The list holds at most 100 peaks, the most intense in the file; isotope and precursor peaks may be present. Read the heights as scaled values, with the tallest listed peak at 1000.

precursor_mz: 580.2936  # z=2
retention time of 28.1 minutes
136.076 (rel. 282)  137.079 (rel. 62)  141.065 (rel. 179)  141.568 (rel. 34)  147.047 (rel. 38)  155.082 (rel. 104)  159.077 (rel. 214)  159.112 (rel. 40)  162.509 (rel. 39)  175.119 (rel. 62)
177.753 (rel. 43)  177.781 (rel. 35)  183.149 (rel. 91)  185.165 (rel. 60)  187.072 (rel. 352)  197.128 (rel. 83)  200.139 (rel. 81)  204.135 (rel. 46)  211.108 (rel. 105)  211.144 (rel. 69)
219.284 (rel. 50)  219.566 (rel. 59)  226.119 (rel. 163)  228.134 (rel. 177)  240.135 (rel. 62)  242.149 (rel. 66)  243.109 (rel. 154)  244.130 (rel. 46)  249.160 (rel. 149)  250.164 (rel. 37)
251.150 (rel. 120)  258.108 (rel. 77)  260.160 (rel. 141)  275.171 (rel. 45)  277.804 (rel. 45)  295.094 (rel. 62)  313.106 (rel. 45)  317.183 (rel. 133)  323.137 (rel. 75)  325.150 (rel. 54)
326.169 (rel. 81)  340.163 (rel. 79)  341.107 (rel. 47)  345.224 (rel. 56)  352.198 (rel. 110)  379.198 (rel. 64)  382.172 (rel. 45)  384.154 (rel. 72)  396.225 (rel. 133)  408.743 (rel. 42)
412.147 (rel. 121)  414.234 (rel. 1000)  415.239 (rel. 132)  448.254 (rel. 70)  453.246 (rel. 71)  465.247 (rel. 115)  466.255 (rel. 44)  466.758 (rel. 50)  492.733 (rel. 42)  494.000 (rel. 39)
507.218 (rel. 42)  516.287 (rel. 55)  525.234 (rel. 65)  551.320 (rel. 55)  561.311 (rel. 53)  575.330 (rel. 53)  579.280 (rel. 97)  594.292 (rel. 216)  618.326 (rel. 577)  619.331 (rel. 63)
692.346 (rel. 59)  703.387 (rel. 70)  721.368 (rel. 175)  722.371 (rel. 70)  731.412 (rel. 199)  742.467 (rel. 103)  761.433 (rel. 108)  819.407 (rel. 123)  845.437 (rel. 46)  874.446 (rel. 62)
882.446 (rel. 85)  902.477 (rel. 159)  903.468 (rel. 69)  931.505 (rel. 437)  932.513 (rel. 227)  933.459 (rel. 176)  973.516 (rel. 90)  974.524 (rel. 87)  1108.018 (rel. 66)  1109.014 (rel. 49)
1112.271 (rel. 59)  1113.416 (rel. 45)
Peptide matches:
1) GEAGNIGFPGP[+15.9949]K	75%
2) something unlisted	25%
Labelled peaks: 414.234 y4 | 618.326 y6 | 187.072 b2 | 159.077 a2 | 731.412 y7 | 902.477 y9 | 243.109 int AGN | 260.160 y2 | 396.225 y4-H2O | 317.183 y3 | 415.239 y4 13C | 412.147 b5-NH3 | 973.516 y10 | 974.524 y10 13C | 258.108 b3 | 242.149 y2-H2O | 525.234 b6-NH3 | 619.331 y6 13C | 561.311 y5 | 845.437 y8

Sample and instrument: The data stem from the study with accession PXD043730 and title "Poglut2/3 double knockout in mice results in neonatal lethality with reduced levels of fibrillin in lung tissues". The biological source of the sample is Mus musculus. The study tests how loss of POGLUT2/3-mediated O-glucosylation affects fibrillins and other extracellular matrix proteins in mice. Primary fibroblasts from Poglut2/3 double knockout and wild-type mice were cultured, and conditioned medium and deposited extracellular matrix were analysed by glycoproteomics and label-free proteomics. Proteins were subjected to digestion with trypsin. MS/MS on Q Exactive, fragmentation by HCD.